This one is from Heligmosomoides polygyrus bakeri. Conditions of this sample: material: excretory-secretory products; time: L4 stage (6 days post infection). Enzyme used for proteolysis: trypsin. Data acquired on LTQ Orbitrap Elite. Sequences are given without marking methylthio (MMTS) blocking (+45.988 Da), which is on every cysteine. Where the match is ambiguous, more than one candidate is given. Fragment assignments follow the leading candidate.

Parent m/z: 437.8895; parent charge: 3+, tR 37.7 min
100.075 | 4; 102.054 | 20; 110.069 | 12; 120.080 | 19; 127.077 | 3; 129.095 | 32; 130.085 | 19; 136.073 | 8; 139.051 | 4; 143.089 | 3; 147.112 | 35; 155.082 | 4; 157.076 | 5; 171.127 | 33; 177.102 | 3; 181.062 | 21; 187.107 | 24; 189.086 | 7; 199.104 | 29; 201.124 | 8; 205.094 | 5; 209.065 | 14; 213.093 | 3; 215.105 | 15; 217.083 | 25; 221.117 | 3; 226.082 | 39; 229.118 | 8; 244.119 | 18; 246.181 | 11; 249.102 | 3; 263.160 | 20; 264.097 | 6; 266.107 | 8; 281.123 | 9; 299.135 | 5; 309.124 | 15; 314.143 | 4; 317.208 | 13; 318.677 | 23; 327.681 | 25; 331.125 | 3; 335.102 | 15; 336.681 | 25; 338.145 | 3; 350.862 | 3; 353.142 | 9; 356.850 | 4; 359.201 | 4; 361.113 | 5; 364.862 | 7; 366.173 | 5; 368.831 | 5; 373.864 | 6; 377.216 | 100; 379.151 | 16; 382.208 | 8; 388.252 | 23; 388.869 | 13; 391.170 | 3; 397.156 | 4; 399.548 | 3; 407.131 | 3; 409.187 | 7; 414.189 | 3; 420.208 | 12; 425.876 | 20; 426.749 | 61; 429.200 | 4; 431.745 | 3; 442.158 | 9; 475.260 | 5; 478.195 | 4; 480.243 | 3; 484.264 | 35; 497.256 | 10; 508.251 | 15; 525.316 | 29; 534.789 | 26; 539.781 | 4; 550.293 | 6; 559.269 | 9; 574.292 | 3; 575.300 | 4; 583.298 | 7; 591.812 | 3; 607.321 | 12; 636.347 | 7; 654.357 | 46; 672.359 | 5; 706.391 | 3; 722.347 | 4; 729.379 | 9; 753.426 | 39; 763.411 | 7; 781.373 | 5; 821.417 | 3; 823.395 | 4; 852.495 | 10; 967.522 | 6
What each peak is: [(147.11, "y1 +K"), (246.18, "y2 +V"), (388.25, "y4 +AA"), (525.32, "y5 +H"), (263.16, "y5++"), (654.36, "y6 +E"), (327.68, "y6++"), (753.43, "y7 +V"), (377.22, "y7++"), (852.50, "y8 +V"), (426.75, "y8++"), (967.52, "y9 +D"), (484.26, "y9++"), (534.79, "y10++ +T"), (591.81, "y11++ +N"), (130.09, "y1-NH3"), (636.35, "y6-H2O"), (318.68, "y6-H2O++"), (475.26, "y9-H2O++"), (583.30, "y11-NH3++"), (226.08, "b2-H2O"), (442.16, "b4-H2O"), (102.05, "a1"), (187.11, "int. DV-CO"), (189.09, "int. TD-CO"), (201.12, "int. VE-CO"), (215.11, "int. DV"), (217.08, "int. TD"), (229.12, "int. VE"), (331.13, "int. NTD"), (338.15, "int. EHA"), (110.07, "immonium H")]
Suggested sequence: ENTDVVEHAAVK
ID confidence: very strong
Alternative assignments: none close
Modifications: none; Calculated monoisotopic mass: 1310.6466 Da; Precursor error: +0.0 ppm; Intensity explained: 55%; Bond coverage: 10 of 11; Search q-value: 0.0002; Source protein: Cystatin domain-containing protein (HPBE_LOCUS560, A0A183F317); Organism: Heligmosomoides polygyrus; Observed mass: 1310.647 Da